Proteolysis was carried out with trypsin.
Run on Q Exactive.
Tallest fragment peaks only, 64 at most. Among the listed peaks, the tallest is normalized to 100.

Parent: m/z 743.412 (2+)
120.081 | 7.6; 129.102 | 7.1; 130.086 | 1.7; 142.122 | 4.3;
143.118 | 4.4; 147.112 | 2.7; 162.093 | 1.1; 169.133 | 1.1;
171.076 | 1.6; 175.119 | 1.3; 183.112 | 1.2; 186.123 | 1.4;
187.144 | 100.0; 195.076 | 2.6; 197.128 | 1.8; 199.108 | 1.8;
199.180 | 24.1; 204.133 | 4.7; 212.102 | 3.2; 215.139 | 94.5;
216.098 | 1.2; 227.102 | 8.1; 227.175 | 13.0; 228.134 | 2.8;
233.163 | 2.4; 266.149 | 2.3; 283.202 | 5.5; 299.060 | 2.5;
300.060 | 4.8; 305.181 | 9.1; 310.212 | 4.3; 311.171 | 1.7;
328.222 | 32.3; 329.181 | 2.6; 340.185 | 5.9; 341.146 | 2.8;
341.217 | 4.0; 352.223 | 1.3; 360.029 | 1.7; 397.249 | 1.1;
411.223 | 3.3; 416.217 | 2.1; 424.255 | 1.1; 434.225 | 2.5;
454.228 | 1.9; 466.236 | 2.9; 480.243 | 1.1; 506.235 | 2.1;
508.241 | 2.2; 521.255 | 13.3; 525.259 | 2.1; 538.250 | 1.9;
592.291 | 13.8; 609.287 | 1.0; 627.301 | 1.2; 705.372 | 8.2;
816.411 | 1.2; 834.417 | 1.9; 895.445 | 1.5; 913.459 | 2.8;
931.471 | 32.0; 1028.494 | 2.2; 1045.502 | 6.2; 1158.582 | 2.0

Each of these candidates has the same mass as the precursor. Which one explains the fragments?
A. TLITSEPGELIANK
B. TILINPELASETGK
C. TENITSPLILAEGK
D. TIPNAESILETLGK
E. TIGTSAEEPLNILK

B.

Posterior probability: 99%
What each peak is: 147.112: y1 | 204.133: y2 | 305.181: y3 | 434.225: y4 | 521.255: y5 | 592.291: y6 | 705.372: y7 | 834.417: y8 | 931.471: y9 | 466.236: y9 2+ | 1045.502: y10 | 215.139: b2 | 328.222: b3 | 129.102: y1-H2O | 130.086: y1-NH3 | 186.123: y2-H2O | 416.217: y4-H2O | 816.411: y8-H2O | 913.459: y9-H2O | 1028.494: y10-NH3 | 197.128: b2-H2O | 310.212: b3-H2O | 187.144: a2 | 199.108: internal PE-CO | 199.180: internal IL-CO | 212.102: internal NP | 227.102: internal PE | 227.175: internal IL | 228.134: internal IN | 340.185: internal PEL | 341.146: internal NPE | 341.217: internal LIN | 411.223: internal PELA | 454.228: internal INPE | 627.301: internal PELASE